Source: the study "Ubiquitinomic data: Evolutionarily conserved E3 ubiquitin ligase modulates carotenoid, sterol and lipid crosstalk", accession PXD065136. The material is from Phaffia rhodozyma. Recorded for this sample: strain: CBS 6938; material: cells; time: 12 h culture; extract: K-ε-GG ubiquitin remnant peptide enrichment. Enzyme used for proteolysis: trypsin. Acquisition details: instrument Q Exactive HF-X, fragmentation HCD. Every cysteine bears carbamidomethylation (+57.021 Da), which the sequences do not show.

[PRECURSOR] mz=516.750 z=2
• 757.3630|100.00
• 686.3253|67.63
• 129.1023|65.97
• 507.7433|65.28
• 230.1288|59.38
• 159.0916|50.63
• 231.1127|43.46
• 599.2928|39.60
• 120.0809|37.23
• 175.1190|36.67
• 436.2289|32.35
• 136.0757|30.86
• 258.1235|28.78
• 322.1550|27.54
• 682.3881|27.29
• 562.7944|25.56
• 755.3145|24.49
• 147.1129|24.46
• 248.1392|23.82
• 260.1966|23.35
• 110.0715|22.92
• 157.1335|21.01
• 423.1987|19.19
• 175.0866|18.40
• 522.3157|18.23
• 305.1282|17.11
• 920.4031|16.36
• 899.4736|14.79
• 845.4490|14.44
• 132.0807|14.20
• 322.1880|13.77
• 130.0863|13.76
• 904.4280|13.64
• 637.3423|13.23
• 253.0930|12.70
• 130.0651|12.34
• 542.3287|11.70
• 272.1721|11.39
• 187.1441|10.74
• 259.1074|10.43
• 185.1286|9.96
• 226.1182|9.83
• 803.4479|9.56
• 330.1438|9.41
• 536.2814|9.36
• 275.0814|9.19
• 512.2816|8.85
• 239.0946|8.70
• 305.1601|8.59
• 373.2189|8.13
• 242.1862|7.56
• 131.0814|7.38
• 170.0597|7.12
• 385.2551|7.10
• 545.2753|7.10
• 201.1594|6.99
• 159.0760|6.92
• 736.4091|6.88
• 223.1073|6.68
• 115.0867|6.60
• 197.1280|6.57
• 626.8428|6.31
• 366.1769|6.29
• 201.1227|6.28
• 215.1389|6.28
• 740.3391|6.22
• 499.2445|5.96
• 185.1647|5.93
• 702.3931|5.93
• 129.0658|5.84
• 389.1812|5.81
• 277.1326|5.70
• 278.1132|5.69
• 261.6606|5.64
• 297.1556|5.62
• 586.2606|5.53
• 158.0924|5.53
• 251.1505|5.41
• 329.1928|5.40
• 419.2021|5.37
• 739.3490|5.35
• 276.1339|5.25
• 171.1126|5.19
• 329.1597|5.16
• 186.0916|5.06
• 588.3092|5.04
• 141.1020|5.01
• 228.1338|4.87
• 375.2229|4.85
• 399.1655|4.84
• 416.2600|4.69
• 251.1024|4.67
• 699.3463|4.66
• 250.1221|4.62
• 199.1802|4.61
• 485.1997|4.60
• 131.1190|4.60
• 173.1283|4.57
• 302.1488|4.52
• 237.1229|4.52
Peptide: QFASYNFR, 99%
Molecular formula: C48H65N13O13
Monoisotopic mass: 1031.4825 Da
Intensity explained: 36%
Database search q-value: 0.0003
Species: Phaffia rhodozyma
Order taken from the database: none
Ion assignments: 175.1190 (y1), 322.1880 (y2), 436.2289 (y3), 599.2928 (y4), 686.3253 (y5), 757.3630 (y6), 904.4280 (y7), 276.1339 (b2), 158.0924 (y1-NH3), 305.1601 (y2-NH3), 419.2021 (y3-NH3), 739.3490 (y6-H2O), 740.3391 (y6-NH3), 258.1235 (b2-H2O), 259.1074 (b2-NH3), 329.1597 (b3-H2O), 330.1438 (b3-NH3), 248.1392 (a2), 507.7433 (parent-H2O 2+), 120.0809 (imm F), 136.0757 (imm Y)